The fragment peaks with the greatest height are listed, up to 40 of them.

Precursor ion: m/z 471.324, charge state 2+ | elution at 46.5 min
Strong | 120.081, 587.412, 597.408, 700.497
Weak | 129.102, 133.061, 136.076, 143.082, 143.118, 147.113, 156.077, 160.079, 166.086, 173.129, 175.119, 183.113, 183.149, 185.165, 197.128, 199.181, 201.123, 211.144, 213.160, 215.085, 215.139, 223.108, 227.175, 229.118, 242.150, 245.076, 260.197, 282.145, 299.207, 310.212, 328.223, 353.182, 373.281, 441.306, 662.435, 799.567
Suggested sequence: AAVLTLLIK
Estimated probability: 0.99
Cleavages seen: 6 of 8; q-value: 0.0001; Measured neutral mass: 940.633 Da; Termini: one end was not made by the enzyme; Order not fixed by the main ion series: T5-L6
Peak assignments: 147.113 (y1), 260.197 (y2), 373.281 (y3), 587.412 (y5), 700.497 (y6), 799.567 (y7), 143.082 (b2), 242.150 (b3), 129.102 (y1-H2O)

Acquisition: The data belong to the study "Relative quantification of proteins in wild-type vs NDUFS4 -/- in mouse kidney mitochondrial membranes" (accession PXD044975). organism=Mus musculus. Recorded for this sample: material: kidney mitochondrial membranes; genotype: Ndufs4 knockout (-/-); health: Leigh syndrome model; time: age 4-5 weeks. The digesting enzyme was trypsin. The fragmentation method was HCD, and the measurements were made on Q Exactive HF.